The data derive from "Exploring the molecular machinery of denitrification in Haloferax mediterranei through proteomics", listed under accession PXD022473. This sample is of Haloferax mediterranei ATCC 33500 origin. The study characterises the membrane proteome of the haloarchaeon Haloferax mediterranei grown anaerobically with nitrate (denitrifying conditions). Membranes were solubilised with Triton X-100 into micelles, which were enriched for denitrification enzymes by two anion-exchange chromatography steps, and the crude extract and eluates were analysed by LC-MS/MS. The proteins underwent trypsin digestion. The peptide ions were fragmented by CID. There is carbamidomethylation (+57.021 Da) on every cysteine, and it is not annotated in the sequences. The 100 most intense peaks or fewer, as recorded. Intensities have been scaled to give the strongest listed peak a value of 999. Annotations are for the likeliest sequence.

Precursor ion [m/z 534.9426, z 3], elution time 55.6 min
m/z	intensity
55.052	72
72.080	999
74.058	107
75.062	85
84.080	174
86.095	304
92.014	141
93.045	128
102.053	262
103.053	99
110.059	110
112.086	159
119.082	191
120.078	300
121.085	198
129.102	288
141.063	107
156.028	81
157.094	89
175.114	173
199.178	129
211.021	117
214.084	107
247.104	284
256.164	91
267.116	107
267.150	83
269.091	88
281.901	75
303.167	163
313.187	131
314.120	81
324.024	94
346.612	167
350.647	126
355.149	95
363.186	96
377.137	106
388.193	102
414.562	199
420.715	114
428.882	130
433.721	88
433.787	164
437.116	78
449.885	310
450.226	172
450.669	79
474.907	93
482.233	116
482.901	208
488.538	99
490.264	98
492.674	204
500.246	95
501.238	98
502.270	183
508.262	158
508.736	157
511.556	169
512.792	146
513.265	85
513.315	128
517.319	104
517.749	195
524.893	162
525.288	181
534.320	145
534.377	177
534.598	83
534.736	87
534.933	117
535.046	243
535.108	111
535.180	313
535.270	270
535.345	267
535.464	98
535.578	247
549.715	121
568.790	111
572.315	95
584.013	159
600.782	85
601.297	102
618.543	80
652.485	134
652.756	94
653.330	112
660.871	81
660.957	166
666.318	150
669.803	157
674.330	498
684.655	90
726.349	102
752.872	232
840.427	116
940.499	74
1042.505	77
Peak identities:
175.114	y1 +R
525.288	y4 +HVN
840.427	y7 +TDV
420.715	y7^2
600.782	y10^2 +M(ox)NV
674.330	y11^2 +F
449.885	y11^3
157.094	b2 +VG
256.164	b3 +V
508.262	y4-NH3
568.790	y10-CH4SO^2
129.102	a2
534.933	precursor^3
72.080	imm. V
112.086	imm. R-NH3
120.078	imm. F
Sequence: VGVFM(ox)NVTDVHVNR
Confidence: fairly confident
PTMs: oxidation on M5 | Elemental formula: C69H111N21O21S | Mass error: +4.7 ppm | Matched intensity: 25% | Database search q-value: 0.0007 | Precursor neutral mass: 1601.806 Da